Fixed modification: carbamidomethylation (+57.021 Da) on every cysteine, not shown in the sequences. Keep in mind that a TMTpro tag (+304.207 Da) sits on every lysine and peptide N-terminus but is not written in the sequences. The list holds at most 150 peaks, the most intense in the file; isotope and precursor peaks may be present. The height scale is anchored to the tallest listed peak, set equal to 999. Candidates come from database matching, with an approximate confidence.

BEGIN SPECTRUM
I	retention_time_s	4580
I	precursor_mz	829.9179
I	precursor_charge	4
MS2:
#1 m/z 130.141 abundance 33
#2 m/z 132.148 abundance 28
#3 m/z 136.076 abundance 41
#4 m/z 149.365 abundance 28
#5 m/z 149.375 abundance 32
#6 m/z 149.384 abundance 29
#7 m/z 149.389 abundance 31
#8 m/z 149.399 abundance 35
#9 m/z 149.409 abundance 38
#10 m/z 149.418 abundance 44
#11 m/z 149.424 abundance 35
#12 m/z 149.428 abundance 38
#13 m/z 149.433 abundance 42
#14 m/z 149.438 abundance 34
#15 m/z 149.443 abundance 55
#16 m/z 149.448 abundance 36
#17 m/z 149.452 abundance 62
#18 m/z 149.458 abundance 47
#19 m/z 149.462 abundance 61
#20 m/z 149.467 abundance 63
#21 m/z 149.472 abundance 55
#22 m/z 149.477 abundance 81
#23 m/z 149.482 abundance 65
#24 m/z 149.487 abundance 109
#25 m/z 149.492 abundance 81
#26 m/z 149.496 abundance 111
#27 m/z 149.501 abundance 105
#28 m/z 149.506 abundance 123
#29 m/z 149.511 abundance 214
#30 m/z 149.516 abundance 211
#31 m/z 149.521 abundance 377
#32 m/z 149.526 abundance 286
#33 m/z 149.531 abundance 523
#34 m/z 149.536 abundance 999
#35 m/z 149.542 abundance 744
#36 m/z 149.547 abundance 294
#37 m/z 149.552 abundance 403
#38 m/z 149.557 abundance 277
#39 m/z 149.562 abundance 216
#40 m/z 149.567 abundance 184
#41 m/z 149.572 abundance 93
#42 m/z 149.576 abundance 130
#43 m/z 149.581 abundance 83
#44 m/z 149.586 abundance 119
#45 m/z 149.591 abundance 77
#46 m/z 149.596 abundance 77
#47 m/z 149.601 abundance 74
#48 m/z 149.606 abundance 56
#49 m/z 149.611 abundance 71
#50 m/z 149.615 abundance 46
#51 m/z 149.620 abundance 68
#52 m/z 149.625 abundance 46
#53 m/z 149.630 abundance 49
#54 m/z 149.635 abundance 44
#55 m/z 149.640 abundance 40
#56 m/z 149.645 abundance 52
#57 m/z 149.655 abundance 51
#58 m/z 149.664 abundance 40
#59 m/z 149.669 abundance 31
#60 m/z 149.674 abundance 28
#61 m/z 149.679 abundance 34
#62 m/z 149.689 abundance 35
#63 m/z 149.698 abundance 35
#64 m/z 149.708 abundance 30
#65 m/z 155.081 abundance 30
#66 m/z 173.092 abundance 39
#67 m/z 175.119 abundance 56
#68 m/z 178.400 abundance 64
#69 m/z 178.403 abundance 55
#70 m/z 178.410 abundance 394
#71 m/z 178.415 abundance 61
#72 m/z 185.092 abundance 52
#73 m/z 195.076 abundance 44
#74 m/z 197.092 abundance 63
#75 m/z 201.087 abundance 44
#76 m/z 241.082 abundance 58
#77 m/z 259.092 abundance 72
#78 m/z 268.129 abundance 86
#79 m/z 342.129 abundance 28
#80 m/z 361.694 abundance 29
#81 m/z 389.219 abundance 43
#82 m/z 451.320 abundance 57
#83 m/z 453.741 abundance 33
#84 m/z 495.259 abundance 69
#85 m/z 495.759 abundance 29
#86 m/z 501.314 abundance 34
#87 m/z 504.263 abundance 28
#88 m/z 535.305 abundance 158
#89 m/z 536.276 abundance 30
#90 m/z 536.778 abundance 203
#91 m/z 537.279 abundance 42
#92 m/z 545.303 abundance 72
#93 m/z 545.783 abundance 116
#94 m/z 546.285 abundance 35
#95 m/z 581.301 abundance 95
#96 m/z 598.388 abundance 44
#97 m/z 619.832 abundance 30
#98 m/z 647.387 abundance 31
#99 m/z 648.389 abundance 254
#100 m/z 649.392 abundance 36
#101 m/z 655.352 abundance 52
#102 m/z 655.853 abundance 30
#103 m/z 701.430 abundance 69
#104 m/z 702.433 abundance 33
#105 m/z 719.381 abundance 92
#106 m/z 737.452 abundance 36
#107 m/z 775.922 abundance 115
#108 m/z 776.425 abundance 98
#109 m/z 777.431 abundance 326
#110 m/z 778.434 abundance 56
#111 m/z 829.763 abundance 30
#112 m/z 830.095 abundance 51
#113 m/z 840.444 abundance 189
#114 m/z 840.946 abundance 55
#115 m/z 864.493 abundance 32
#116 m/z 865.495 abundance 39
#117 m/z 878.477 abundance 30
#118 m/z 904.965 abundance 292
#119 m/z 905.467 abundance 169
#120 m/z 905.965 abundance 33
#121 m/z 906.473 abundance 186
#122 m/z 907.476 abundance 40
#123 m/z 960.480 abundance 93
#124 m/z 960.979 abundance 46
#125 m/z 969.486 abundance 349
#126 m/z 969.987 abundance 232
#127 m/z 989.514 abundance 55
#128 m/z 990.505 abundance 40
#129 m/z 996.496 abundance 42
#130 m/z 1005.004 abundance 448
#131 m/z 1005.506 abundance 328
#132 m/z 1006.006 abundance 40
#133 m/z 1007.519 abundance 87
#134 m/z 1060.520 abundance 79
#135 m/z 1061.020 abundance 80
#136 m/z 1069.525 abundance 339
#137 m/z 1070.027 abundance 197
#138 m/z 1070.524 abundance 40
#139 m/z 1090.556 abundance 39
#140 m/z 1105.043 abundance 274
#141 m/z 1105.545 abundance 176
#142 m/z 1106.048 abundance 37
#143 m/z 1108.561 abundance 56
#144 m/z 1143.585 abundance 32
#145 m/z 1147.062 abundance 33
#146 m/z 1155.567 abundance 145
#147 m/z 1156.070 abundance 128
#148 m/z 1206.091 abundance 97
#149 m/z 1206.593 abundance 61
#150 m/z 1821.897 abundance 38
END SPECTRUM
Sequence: TELEETTAEAEEEIQALTAHRDEIQR, firm, 99%
Modified residues: only the fixed ones
Elemental formula: C132[13C]7H227N37[15N]2O54
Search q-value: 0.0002
Peak identities: 175.119 -> y1 | 545.303 -> y4 | 619.832 -> y10++ | 655.352 -> y11++ | 719.381 -> y12++ | 775.922 -> y13++ | 840.444 -> y14++ | 904.965 -> y15++ | 969.486 -> y16++ | 1005.004 -> y17++ | 1069.525 -> y18++ | 1105.043 -> y19++ | 1155.567 -> y20++ | 1206.091 -> y21++ | 535.305 -> b2 | 648.389 -> b3 | 777.431 -> b4 | 906.473 -> b5 | 1007.519 -> b6 | 1108.561 -> b7 | 960.480 -> y16-H2O++ | 996.496 -> y17-NH3++ | 1060.520 -> y18-H2O++ | 1147.062 -> y20-NH3++ | 989.514 -> b6-H2O | 1090.556 -> b7-H2O | 878.477 -> a5 | 130.141 -> tag reporter | 132.148 -> tag reporter | 649.392 -> b3 isotope | 655.853 -> y11++ isotope | 776.425 -> y13++ isotope | 778.434 -> b4 isotope | 840.946 -> y14++ isotope | 905.467 -> y15++ isotope | 905.965 -> y15++ 2nd isotope | 907.476 -> b5 isotope | 960.979 -> y16-H2O++ isotope | 969.987 -> y16++ isotope | 1005.506 -> y17++ isotope | 1006.006 -> y17++ 2nd isotope | 1061.020 -> y18-H2O++ isotope | 1070.027 -> y18++ isotope | 1070.524 -> y18++ 2nd isotope | 1105.545 -> y19++ isotope | 1106.048 -> y19++ 2nd isotope | 1156.070 -> y20++ isotope | 1206.593 -> y21++ isotope

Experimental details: Taxon: Homo sapiens. The peptides come from proteins digested with trypsin. Acquisition: HCD on Orbitrap Fusion Lumos.